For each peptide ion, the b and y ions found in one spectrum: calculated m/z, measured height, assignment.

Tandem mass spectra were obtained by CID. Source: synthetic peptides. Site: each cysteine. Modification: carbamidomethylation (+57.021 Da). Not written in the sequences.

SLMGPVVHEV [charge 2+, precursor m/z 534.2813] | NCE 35
201.123	250	b2
247.129	10	y2
332.164	140	b3
340.192	100	y6++
368.703	30	y7++
384.188	160	y3
389.185	170	b4
411.221	30	b8++
434.223	999	y8++
475.742	509	b9++
483.256	90	y4
486.238	50	b5
490.765	50	y9++
582.325	20	y5
585.307	40	b6
679.377	440	y6
684.375	80	b7
736.399	829	y7
821.434	30	b8
867.439	729	y8
950.476	40	b9

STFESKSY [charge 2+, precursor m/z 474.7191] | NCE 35
182.081	60	y1
189.087	150	b2
242.624	10	y4++
269.113	70	y2
336.155	20	b3
380.679	350	y6++
397.208	30	y3
431.203	40	y7++
465.198	999	b4
484.240	110	y4
552.230	30	b5
613.283	170	y5
680.325	70	b6
760.351	509	y6
767.357	100	b7

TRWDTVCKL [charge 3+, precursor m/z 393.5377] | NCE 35
129.582	60	b2++
132.102	90	y1
210.617	70	y3++
258.156	70	b2
260.197	160	y2
280.135	90	b4++
310.675	110	y5++
330.659	250	b5++
380.193	639	b6++
420.228	999	y3
444.235	20	b3
460.208	20	b7++
461.229	120	y7++
519.296	270	y4
524.256	80	b8++
539.279	10	y8++
559.262	170	b4
620.344	60	y5
660.310	170	b5
759.378	30	b6